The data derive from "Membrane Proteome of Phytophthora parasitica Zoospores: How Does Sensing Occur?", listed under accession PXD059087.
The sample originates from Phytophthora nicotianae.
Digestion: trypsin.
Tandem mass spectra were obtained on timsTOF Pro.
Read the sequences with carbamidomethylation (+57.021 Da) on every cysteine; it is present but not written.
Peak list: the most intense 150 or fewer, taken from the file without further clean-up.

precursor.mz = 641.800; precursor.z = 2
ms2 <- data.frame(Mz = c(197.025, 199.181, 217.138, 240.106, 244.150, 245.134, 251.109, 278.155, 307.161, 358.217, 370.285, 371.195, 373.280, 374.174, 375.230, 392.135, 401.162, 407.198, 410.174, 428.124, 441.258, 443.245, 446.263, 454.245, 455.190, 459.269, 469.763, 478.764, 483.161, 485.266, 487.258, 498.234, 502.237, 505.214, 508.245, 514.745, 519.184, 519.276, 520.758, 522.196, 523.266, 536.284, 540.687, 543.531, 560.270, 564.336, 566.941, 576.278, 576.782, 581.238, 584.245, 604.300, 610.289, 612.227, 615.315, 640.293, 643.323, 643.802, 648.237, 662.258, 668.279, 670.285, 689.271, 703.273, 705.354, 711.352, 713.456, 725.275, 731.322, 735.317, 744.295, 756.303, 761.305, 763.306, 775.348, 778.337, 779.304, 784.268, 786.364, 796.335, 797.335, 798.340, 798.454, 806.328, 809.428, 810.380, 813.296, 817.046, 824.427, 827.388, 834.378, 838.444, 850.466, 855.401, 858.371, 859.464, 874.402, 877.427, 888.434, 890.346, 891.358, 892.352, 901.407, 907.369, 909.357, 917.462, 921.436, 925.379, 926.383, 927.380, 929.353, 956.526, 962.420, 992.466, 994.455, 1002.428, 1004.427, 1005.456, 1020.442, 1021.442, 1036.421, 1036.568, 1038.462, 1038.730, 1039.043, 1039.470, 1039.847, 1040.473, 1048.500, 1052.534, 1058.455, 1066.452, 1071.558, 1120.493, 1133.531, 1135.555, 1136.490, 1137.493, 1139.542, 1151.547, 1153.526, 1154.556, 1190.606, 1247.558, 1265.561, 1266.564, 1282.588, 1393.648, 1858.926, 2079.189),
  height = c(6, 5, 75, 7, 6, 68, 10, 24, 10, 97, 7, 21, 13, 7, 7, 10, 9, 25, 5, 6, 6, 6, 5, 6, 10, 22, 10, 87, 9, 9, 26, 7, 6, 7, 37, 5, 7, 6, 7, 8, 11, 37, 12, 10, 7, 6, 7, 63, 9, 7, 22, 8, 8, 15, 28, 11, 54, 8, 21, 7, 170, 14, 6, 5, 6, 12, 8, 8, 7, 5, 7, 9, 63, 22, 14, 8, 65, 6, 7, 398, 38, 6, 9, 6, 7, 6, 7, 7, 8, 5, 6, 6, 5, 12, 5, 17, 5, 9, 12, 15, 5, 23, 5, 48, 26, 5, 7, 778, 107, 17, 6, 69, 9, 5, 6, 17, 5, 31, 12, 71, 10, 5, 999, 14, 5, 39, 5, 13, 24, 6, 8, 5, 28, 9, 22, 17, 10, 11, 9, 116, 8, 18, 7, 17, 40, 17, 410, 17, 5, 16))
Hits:
1. MLIEQCTEMK (secure)
Matched intensity: 73%
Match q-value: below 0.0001
Neutral mass: 1281.585 Da
Interpreted peaks: a2 (217.14) | b2 (245.13) | y2 (278.16) | b3 (358.22) | IEQ internal (371.20) | y3 (407.20) | b4 (487.26) | y4 (508.25) | y9(2+) (576.28) | y9(2+)+i (576.78) | b5 (615.32) | y5 (668.28) | b6 (775.35) | y6-17 (779.30) | y6 (796.34) | y6+i (797.34) | y6+2i (798.34) | y7-18 (907.37) | y7 (925.38) | y7+i (926.38) | y7+2i (927.38) | y8-18 (1020.44) | y8-17 (1021.44) | y8 (1038.46) | y8+i (1039.47) | y8+2i (1040.47) | y9-18 (1133.53) | b9 (1136.49) | b9+i (1137.49) | y9 (1151.55) | parent (1282.59)